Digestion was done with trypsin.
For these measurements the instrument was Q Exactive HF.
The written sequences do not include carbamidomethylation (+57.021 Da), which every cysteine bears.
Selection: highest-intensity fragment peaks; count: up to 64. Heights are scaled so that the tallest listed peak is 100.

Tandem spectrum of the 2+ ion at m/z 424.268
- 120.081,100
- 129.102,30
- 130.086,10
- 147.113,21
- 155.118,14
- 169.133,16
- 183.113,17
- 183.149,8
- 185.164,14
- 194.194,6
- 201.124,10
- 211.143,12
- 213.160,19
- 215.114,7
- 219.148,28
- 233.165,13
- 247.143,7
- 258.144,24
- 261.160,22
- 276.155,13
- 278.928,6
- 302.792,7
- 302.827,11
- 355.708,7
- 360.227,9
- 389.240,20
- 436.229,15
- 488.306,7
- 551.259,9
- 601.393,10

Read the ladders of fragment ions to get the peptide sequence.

For precursor m/z 424.268 and charge 2+: neutral mass 846.521 Da.

We read the y series from the C-terminus, starting from water plus a proton (19.018):
y1 147.113: +128.095 = K
y2 276.155: +129.042 = E
y3 389.240: +113.085 = L/I
y4 488.306: +99.066 = V
y5 601.393: +113.087 = L/I
Going from the last y ion to the whole peptide (MH+): 246.14 = possibly F + V

We read the b series from the N-terminus, starting from a proton (1.007):
b2 247.143: +246.136 = possibly F + V
b3 360.227: +113.084 = L/I

Putting the steps together: {246.136}LVLEK. This is not a full sequence. L stands for leucine or isoleucine, which have the same mass.

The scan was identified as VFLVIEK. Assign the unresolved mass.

246.136 Da is VF, whose residues add up to 246.137.
The peptide's calculated mass is 846.521 Da.

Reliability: very high, 99%
Matched peaks:
120.081 immonium F
129.102 y1-H2O
130.086 y1-NH3
147.113 y1
185.164 internal-LV-CO
213.160 internal-LV
219.148 a2
233.165 internal-FL-CO
247.143 b2
258.144 y2-H2O
261.160 internal-FL
276.155 y2
360.227 b3
389.240 y3
488.306 y4
601.393 y5